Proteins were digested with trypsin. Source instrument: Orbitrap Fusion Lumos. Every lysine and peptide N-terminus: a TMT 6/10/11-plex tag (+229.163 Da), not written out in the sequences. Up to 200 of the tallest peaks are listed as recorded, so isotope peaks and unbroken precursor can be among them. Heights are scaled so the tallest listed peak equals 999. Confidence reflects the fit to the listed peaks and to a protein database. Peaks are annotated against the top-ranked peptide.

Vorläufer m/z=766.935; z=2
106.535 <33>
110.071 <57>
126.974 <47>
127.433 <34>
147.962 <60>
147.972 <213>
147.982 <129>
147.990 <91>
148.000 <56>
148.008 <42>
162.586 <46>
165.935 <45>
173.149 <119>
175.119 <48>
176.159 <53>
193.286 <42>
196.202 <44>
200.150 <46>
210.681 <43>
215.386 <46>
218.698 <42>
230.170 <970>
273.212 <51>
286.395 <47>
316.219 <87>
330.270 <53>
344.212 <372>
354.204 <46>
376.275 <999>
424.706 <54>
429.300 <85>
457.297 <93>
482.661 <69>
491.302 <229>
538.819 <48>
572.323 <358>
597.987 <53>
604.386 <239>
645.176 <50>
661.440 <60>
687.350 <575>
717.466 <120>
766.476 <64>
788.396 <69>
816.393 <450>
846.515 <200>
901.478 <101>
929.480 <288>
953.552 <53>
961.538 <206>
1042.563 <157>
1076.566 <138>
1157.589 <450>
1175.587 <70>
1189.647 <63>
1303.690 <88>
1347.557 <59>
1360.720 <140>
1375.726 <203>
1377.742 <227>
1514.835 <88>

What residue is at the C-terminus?
That is lysine (K).

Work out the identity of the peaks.
- whole tag, 230.170
- a1, 316.219
- b1, 344.212
- y1, 376.275
- a2, 429.300
- b2, 457.297
- y2, 491.302
- b3, 572.323
- y3, 604.386
- b4, 687.350
- y4, 717.466
- a5, 788.396
- b5, 816.393
- y5, 846.515
- a6, 901.478
- b6, 929.480
- y6, 961.538
- b7, 1042.563
- y7, 1076.566
- b8, 1157.589
- y8, 1189.647

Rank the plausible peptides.
NLDDEILDK
Confidence in the match: confident

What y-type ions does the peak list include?
y1, y2, y3, y4, y5, y6, y7 and y8.

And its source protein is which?
Sulfotransferase (SULT1C4, A0A8C0YZR2), residues 221 to 229.

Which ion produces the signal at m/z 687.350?
For m/z 687.350, the assignment is b4: the first 4 residues (NLDD), charge 1+.